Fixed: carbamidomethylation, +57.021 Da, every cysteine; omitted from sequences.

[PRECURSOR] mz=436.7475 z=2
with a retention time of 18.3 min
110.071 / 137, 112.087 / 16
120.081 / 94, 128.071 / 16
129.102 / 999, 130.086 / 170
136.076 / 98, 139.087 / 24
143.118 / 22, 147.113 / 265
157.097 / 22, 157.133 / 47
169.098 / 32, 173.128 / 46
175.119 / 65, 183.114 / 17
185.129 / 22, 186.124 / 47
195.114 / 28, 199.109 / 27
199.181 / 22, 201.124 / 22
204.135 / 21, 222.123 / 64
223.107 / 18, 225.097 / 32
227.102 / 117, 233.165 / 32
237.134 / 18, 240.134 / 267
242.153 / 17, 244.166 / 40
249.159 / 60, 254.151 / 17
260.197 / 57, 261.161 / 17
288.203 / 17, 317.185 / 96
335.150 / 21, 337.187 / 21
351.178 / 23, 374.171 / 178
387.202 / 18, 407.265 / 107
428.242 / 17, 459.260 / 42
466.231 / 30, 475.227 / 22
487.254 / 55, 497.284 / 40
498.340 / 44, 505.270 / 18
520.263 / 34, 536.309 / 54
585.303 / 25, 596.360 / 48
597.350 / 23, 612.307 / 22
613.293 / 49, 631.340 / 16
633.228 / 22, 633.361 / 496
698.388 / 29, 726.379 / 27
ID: (-17.03)-QKPEFLK
ID confidence: high, 99%
Modifications: cyclisation to pyroglutamate on the N-terminus
Mass error: +0.1 ppm
Share of listed intensity explained: 67%
Bonds covered: 5 of 6
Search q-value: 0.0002
Neutral mass: 871.480 Da
Fragment assignments: 147.113: y1, 260.197: y2, 407.265: y3, 536.309: y4, 633.361: y5, 317.185: y5++, 240.134: b2, 337.187: b3, 466.231: b4, 613.293: b5, 726.379: b6, 129.102: y1-H2O, 130.086: y1-NH3, 222.123: b2-H2O, 223.107: b2-NH3, 585.303: a5, 698.388: a6, 374.171: internal-PEF, 487.254: internal-PEFL, 120.081: F immonium

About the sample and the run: The study covers Homo sapiens and Mus musculus. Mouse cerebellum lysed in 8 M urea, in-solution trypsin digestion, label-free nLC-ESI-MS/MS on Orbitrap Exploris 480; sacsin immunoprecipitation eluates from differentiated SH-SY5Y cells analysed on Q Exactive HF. Sample details: strain: C57BL/6; material: cerebellum; genotype: Sacs knockout; extract: whole tissue lysate (8 M urea); method: Orbitrap Exploris 480. The digestion used trypsin. The data were collected using HCD fragmentation.